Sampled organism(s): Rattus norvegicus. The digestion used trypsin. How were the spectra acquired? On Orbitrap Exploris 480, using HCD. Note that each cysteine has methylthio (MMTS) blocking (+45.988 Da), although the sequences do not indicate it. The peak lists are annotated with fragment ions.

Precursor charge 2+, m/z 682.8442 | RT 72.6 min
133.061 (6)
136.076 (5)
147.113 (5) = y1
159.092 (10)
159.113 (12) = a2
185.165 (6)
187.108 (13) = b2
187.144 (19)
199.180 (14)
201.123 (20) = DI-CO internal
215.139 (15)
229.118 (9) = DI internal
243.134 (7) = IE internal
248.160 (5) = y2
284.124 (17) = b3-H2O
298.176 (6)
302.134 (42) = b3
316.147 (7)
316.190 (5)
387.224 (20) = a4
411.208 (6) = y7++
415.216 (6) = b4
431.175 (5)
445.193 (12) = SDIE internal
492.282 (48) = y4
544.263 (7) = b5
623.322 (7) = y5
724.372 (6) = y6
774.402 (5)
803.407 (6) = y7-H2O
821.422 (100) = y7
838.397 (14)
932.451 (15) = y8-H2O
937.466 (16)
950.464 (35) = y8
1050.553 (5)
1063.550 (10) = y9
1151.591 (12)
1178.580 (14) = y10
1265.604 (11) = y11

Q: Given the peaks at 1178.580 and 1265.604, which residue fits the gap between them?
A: Difference 87.024, in line with serine (S) (residue mass 87.032).

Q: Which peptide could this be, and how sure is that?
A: VSDIEPTMPFTK
Est. probability: 99%
Further peaks fit a co-eluting peptide: TLTIVDTGIGM[Oxidation]TK [z=2] - 215.139 -> b2, 838.397 -> y8, 937.466 -> y9, 1050.553 -> y10, 1151.591 -> y11